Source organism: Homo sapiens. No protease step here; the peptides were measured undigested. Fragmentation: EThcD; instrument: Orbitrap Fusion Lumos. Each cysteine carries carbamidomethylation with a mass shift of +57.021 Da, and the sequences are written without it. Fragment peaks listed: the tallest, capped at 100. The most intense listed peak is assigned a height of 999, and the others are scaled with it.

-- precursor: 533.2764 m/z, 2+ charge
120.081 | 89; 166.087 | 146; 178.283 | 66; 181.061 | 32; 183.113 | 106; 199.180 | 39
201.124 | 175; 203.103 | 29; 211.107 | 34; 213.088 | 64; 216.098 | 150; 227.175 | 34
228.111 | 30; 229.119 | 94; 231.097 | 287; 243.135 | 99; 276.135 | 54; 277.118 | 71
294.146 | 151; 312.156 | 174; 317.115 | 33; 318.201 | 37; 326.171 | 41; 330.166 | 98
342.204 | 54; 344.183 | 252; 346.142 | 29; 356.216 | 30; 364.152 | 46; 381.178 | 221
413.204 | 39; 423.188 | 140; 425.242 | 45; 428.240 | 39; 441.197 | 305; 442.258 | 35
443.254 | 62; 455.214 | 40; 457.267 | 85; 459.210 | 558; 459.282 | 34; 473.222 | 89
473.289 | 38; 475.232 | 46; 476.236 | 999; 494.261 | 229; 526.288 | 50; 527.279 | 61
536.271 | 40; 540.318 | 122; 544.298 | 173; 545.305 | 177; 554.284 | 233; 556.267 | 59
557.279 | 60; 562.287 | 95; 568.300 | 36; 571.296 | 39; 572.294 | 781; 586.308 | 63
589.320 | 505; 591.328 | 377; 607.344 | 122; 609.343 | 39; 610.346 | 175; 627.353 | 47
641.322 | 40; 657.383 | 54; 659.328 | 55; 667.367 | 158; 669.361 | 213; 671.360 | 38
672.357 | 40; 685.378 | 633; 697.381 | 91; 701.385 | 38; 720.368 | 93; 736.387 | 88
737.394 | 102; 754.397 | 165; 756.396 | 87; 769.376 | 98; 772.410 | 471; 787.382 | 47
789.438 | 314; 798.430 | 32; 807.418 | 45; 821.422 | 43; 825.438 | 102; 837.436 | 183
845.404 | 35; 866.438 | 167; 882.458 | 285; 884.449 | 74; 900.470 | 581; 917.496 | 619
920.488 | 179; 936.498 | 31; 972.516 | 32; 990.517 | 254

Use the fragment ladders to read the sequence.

Charge 2+ and m/z 533.2764 put the neutral mass of the precursor at 1064.538 Da.

y series, C-terminal residue first, counted from water plus a proton (19.018):
y1 166.087: +147.069 = F
y2 294.146: +128.059 = Q
y3 381.178: +87.032 = S
y4 494.261: +113.083 = L/I
y5 607.344: +113.083 = L/I
y6 736.387: +129.043 = E
y7 837.436: +101.049 = T
y8 936.498: +99.062 = V
What remains between the final y ion and the whole peptide (MH+)? 129.05 = E

b series, N-terminal end first, starting from the mass of a proton (1.007):
b2 229.119: +228.112 = maybe D + L/I, or E + V, or M + P; order not shown
b3 330.166: +101.047 = T
b4 459.210: +129.044 = E
b5 572.294: +113.084 = L/I
b6 685.378: +113.084 = L/I
b7 772.410: +87.032 = S
b8 900.470: +128.060 = Q
From the final b ion to the full peptide (MH+, water subtracted): 147.06 = F

The peptide EVTEIISQF is the match, with a theoretical mass of 1064.539 Da. Note that the steps do not separate L from I.

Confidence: 99%
Marked peaks: 166.087 [y(1)] | 294.146 [y(2)] | 381.178 [y(3)] | 494.261 [y(4)] | 607.344 [y(5)] | 736.387 [y(6)] | 837.436 [y(7)] | 936.498 [y(8)] | 591.328 [z(5)] | 720.368 [z(6)] | 821.422 [z(7)] | 920.488 [z(8)] | 229.119 [b(2)] | 330.166 [b(3)] | 459.210 [b(4)] | 572.294 [b(5)] | 685.378 [b(6)] | 772.410 [b(7)] | 900.470 [b(8)] | 476.236 [c(4)] | 589.320 [c(5)] | 789.438 [c(7)] | 917.496 [c(8)] | 276.135 [y(2)-H2O] | 277.118 [y(2)-NH3] | 364.152 [y(3)-NH3] | 211.107 [b(2)-H2O] | 312.156 [b(3)-H2O] | 441.197 [b(4)-H2O] | 554.284 [b(5)-H2O] | 667.367 [b(6)-H2O] | 754.397 [b(7)-H2O] | 882.458 [b(8)-H2O] | 475.232 [c(4)-H] | 201.124 [a(2)] | 544.298 [a(5)] | 657.383 [a(6)] | 199.180 [internal II-CO] | 203.103 [internal TE-CO] | 213.088 [internal TE-H2O] | 216.098 [internal SQ] | 227.175 [internal II] | 231.097 [internal TE] | 243.135 [internal EI] | 326.171 [internal TEI-H2O] | 344.183 [internal TEI] | 356.216 [internal EII] | 443.254 [internal VTEI] | 457.267 [internal TEII] | 120.081 [F immonium]